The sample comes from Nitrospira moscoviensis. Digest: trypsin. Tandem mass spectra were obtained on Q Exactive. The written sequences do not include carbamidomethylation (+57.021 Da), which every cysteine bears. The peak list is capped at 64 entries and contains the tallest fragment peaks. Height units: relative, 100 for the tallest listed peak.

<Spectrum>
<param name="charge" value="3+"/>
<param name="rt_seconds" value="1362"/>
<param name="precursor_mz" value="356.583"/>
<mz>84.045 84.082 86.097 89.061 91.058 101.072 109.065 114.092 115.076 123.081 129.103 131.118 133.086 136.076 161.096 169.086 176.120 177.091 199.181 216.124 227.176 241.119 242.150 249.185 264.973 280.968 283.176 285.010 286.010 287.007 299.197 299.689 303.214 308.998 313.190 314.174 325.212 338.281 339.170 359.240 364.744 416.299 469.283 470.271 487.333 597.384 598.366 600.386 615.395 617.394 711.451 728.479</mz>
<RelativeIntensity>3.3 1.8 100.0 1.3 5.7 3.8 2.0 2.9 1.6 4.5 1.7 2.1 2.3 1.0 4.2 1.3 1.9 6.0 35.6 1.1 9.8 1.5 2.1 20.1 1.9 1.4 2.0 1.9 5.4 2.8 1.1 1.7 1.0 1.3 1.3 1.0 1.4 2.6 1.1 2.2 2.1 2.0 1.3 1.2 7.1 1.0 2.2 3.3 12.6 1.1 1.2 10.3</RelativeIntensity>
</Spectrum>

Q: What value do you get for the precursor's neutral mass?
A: M = (m/z − 1.00728) × 3 = 1066.727 Da.

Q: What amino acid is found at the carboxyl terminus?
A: K (lysine).

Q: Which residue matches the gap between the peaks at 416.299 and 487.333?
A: The gap comes to 71.034. The residue that fits is alanine (A), residue mass 71.037.

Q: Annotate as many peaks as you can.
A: 84.05 [imm(Q-NH3)], 84.08 [imm(K-NH3)], 86.10 [imm(L/I)], 101.07 [imm(Q)], 129.10 [y1-H2O], 199.18 [a2], 227.18 [b2], 242.15 [int LQ], 299.69 [y5-NH3²⁺], 303.21 [y2], 313.19 [int LQA], 364.74 [y6²⁺], 416.30 [y3], 487.33 [y4], 598.37 [y5-NH3], 615.40 [y5], 711.45 [y6-NH3], 728.48 [y6]

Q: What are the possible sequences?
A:
- LLILQALRK (prob. 99%)

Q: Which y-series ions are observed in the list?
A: y2, y3, y4, y5 and y6.